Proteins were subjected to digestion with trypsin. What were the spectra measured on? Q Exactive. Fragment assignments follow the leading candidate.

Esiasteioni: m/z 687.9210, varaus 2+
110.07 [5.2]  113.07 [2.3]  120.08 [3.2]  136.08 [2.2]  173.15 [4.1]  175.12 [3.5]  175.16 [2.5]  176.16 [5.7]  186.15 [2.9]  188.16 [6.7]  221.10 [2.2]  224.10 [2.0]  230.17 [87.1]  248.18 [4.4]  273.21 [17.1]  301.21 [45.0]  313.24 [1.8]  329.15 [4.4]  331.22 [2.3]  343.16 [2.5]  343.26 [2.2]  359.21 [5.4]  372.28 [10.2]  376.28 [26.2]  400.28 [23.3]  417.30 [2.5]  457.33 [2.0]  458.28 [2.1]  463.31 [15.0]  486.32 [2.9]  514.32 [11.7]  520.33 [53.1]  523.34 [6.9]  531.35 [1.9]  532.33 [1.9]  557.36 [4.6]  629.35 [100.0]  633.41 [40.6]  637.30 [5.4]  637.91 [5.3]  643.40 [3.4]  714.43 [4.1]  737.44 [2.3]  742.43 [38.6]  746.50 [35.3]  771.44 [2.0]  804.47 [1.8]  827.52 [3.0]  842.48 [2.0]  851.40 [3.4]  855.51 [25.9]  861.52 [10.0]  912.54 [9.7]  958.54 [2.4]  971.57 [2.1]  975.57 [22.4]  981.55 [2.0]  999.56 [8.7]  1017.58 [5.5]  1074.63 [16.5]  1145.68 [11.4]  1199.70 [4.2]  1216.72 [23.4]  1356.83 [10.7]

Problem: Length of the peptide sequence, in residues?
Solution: Number of residues: 9.

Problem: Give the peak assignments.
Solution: tag ion 230.17, a1 273.21, b1 301.21, internal-VND 329.15, internal-NDI 343.16, a2 372.28, y1 376.28, b2 400.28, y2 463.31, a3 486.32, b3 514.32, y3 520.33, b4 629.35, y4 633.41, a5 714.43, b5 742.43, y5 746.50, a6 827.52, b6 855.51, y6 861.52, b7 912.54, y7-NH3 958.54, a8 971.57, y7 975.57, b8-H2O 981.55, b8 999.56, y8 1074.63

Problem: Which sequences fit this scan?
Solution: [TMT6plex]-AVNDIIGSK[TMT6plex], very high

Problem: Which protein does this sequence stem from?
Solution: Aldehyde-alcohol dehydrogenase (adhE, A0A811I4C6), residues 242 to 250 (other genes whose proteins hold it: 5).

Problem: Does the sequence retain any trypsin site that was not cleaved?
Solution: None present.

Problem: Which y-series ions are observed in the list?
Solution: y1, y2, y3, y4, y5, y6, y7 and y8.

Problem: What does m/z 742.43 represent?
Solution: m/z 742.43 corresponds to b5, i.e. the first 5 residues (AVNDI), charge 1+.